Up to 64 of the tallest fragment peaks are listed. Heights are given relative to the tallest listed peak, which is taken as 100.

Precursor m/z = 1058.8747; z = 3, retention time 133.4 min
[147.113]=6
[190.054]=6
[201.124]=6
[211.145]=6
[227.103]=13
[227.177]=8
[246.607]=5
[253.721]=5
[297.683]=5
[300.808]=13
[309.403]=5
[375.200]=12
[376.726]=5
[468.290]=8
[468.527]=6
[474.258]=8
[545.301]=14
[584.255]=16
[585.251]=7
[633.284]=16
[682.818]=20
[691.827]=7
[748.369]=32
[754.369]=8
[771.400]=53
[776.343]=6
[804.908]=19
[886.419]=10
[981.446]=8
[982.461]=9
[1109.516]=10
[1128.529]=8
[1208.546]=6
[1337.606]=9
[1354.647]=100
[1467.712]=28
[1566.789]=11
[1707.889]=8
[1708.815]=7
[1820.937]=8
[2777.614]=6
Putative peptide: HYASHTGGAVGASSVLLVLPEELDPEAVNNK
Confidence in the match: probable, 90%
Runners-up: -
Monoisotopic mass: 3173.5993 Da; Mass error: +0.9 ppm; Share of listed intensity explained: 79%; Bond coverage: 13 of 30; Protein: Serine beta-lactamase-like protein LACTB, mitochondrial (Lactb, D3ZFJ6); Position in protein: 484-514; Precursor neutral mass: 3173.602 Da
Peak annotations: 147.113 -> y1, 375.200 -> y3, 474.258 -> y4, 545.301 -> y5, 771.400 -> y7, 886.419 -> y8, 1354.647 -> y12, 1467.712 -> y13, 1566.789 -> y14, 981.446 -> b10, 1109.516 -> b12, 691.827 -> b15^2, 748.369 -> b16^2, 804.908 -> b17^2, 1707.889 -> b18, 1820.937 -> b19, 754.369 -> y7-NH3, 1337.606 -> y12-NH3, 633.284 -> b14-H2O^2, 682.818 -> b15-H2O^2, 211.145 -> LP internal, 227.103 -> PE internal, 227.177 -> LL internal, 584.255 -> PEELD internal

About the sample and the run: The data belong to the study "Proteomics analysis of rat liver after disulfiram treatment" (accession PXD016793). Species sampled: Rattus norvegicus. The sample: strain: Sprague-Dawley; material: liver; treatment: none (standard diet alone); dose: 0 mg/kg body weight; medium: standard diet; time: 12 weeks. Digestion enzyme: trypsin. Note that the data were acquired on Q Exactive with HCD fragmentation.